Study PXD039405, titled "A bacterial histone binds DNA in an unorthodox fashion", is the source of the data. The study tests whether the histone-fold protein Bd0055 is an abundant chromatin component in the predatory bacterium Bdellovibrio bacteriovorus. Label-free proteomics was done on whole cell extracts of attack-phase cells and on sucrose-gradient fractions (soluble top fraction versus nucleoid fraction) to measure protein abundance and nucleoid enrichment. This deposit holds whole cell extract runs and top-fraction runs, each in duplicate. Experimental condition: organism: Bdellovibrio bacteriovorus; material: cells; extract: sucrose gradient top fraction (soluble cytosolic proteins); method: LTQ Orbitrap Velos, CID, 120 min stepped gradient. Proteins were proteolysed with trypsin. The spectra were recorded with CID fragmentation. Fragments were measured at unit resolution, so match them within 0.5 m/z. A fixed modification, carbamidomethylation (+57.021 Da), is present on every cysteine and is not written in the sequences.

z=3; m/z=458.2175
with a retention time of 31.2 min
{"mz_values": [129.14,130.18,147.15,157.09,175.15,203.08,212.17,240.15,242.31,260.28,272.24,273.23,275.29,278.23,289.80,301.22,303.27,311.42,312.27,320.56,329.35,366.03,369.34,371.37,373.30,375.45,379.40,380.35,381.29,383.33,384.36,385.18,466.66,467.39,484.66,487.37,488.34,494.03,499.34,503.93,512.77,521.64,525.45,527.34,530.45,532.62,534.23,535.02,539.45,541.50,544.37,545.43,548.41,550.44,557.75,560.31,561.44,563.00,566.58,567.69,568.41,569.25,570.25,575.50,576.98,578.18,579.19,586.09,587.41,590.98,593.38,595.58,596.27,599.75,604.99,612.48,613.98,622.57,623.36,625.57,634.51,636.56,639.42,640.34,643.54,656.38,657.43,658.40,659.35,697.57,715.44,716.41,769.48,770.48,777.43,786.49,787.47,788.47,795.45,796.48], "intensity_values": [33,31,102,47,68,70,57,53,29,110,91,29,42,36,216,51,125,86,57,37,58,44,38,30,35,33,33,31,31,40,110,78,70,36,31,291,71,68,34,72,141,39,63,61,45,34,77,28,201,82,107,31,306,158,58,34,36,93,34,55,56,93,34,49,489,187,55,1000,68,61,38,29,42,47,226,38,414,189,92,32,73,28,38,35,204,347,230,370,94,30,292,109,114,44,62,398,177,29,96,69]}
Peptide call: SDALRDHHYMK
Conf.: firm
Chemical formula: C58H89N19O18S
Calculated mass: 1371.6354 Da
Share of listed intensity explained: 44%
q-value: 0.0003
Observed mass: 1371.631 Da
Annotation:
586.09: y9^2
576.98: y9-H2O^2
613.98: b10^2
658.40: b6
548.41: b9^2
715.44: y5
604.99: b10-H2O^2
289.80: y4^2
643.54: y10^2
539.45: b9-H2O^2
550.44: y8^2
716.41: y5 M+1
147.15: y1
795.45: b7
659.35: b6 M+1
272.24: b5^2
541.50: y8-H2O^2
203.08: b2
278.23: y2